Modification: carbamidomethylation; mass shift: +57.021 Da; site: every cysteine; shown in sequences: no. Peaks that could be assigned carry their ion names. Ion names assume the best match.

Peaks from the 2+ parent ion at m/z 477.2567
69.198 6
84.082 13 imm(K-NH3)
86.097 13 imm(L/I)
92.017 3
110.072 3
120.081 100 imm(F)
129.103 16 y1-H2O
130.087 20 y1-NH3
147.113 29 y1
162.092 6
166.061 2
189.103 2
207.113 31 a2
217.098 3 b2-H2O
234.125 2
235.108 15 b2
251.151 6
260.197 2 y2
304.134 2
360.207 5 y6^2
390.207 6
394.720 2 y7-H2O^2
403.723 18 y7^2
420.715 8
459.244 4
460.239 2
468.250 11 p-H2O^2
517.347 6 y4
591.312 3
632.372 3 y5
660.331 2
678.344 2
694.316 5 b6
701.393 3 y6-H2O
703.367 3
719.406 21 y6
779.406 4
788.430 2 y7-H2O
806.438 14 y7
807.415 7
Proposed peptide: FSSDRTIK
Reliability: 99%
Calculated mass: 952.4978 Da
Precursor error: +1.1 ppm
Matched intensity: 81%
Bonds covered: 6 of 7
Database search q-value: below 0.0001
Protein: Glycogen phosphorylase, liver form (Pygl, Q9ET01)
Position in protein: 812-819
Neutral mass: 952.499 Da
Order taken from the database: R5-T6

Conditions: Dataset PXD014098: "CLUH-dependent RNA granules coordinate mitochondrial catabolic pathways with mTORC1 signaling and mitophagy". Sample origin: Mus musculus. The sample: material: primary hepatocytes; genotype: liver-specific Cluh knockout. Enzyme: trypsin. The spectra come from Q Exactive, and fragmentation was by HCD.